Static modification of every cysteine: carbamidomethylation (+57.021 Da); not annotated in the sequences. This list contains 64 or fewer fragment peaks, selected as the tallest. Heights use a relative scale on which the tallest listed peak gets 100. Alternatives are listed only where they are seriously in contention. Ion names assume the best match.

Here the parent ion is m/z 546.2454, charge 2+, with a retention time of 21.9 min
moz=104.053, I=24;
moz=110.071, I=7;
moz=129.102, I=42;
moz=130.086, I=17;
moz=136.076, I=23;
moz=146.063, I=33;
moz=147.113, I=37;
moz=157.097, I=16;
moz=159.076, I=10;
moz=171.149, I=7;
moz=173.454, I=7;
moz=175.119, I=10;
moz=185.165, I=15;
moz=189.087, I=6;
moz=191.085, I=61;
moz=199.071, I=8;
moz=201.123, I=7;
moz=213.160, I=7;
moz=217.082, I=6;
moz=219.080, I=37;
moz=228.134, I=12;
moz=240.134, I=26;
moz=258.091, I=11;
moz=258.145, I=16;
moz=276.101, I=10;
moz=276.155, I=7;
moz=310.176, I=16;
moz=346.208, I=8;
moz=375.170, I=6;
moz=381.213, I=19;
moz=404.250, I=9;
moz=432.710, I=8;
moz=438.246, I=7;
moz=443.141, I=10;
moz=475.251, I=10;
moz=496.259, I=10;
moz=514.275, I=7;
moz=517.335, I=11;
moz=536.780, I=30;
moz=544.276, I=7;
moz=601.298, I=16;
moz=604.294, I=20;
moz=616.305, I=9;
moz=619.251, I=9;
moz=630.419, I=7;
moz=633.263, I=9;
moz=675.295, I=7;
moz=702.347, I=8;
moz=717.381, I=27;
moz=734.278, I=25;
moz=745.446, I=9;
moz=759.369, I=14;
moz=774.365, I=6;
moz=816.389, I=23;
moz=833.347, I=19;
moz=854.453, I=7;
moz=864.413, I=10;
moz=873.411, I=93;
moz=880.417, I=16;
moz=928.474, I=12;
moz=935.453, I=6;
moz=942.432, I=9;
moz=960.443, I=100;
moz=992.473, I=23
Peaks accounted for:
m/z 147.113: y1
m/z 310.176: y2
m/z 381.213: y3
m/z 544.276: y4
m/z 601.298: y5
m/z 702.347: y6
m/z 759.369: y7
m/z 816.389: y8
m/z 873.411: y9
m/z 960.443: y10
m/z 219.080: b2
m/z 276.101: b3
m/z 129.102: y1-H2O
m/z 130.086: y1-NH3
m/z 942.432: y10-H2O
m/z 258.091: b3-H2O
m/z 191.085: a2
m/z 159.076: int. GT
m/z 104.053: immonium M
m/z 136.076: immonium Y
Possible identities:
- MSGGGTGYAYK	99%
Modified residues: none | Elemental formula: C47H70N12O16S | Backbone bonds with an ion: 10 of 10 | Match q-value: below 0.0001 | From protein: Dimethylsulfoxide reductase DmsA (SMUL_2312, A0AA86AMI1) | Protein positions: 231-241 | Species: Sulfurospirillum multivorans | Measured neutral mass: 1090.476 Da

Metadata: Species in the dataset: Sulfurospirillum multivorans and Sulfurospirillum cavolei NBRC 109482. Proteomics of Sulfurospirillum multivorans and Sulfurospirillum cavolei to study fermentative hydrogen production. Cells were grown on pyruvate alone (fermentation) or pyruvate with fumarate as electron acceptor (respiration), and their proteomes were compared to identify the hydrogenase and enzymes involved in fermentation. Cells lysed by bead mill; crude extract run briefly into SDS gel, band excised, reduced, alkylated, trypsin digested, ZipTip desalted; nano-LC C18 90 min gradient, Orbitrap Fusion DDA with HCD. Experimental condition: material: cells; extract: crude extract, short SDS gel cleanup. enzyme=trypsin. Acquired on Orbitrap Fusion with HCD.